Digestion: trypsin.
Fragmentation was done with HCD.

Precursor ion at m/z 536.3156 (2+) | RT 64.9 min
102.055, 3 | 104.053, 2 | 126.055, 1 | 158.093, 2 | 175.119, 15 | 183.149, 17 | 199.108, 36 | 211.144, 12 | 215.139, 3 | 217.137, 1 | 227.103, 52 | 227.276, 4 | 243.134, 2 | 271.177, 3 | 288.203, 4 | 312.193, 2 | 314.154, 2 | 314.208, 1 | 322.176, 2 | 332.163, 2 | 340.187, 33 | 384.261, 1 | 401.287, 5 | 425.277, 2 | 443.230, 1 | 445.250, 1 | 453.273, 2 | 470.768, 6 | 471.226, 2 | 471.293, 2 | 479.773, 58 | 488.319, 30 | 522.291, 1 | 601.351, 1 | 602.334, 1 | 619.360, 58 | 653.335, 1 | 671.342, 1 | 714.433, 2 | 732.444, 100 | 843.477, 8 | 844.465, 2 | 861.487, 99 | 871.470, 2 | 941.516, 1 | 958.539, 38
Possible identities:
1) LPELMSLLR	0.99
Modifications: none
Molecular formula: C48H86N12O13S
Mass error: +0.8 ppm
Intensity explained: 98%
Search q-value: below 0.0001
Residues whose order the peaks leave open: none
What each peak is: 175.119 [y1]; 288.203 [y2]; 401.287 [y3]; 488.319 [y4]; 619.360 [y5]; 732.444 [y6]; 861.487 [y7]; 958.539 [y8]; 479.773 [y8²⁺]; 211.144 [b2]; 340.187 [b3]; 453.273 [b4]; 671.342 [b6]; 158.093 [y1-NH3]; 271.177 [y2-NH3]; 384.261 [y3-NH3]; 471.293 [y4-NH3]; 601.351 [y5-H2O]; 602.334 [y5-NH3]; 714.433 [y6-H2O]; 843.477 [y7-H2O]; 844.465 [y7-NH3]; 941.516 [y8-NH3]; 470.768 [y8-H2O²⁺]; 322.176 [b3-H2O]; 653.335 [b6-H2O]; 183.149 [a2]; 312.193 [a3]; 425.277 [a4]; 199.108 [internal PE-CO]; 215.139 [internal EL-CO]; 227.103 [internal PE]; 243.134 [internal EL]; 314.154 [internal LMS-H2O]; 314.208 [internal SLL]; 332.163 [internal LMS]; 445.250 [internal LMSL]; 471.226 [internal PELM]; 102.055 [immonium E]; 104.053 [immonium M]